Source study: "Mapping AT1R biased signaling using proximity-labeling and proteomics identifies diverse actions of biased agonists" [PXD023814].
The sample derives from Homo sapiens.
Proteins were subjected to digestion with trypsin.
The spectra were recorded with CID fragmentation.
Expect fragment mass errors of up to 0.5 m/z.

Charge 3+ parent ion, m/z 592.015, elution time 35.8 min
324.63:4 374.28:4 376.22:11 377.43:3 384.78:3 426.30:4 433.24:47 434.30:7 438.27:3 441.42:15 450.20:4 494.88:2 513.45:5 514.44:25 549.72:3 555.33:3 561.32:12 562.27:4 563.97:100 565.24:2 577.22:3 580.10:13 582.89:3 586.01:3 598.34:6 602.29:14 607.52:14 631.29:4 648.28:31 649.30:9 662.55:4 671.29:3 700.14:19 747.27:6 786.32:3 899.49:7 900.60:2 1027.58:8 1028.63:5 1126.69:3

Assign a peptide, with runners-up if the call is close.
(tmt)-LMQPSLQVSQGK(tmt)
Match confidence: 0.99

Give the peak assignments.
y4++	324.63
y5++	374.28
y1	376.22
y2	433.24
y2 isotope	434.30
y6++	438.27
b6-H2O++	441.42
b6++	450.20
y7++	494.88
b7++	514.44
y3	561.32
y3 isotope	562.27
b8++	563.97
b9-H2O++	598.34
b3	602.29
b9++	607.52
y4-NH3	631.29
y4	648.28
y4 isotope	649.30
b11++	700.14
y5	747.27
b5	786.32
b6	899.49
b6 isotope	900.60
b7	1027.58
b7 isotope	1028.63
b8	1126.69

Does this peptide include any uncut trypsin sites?
Missed sites: 0.

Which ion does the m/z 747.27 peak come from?
m/z 747.27 is labelled y5, which refers to the last 5 residues (VSQGK), charge 1+.

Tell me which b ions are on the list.
b3, b5, b6, b7, b8, b9 and b11.

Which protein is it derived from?
Glutathione S-transferase LANCL1 (LANCL1, O43813), residues 228 to 239.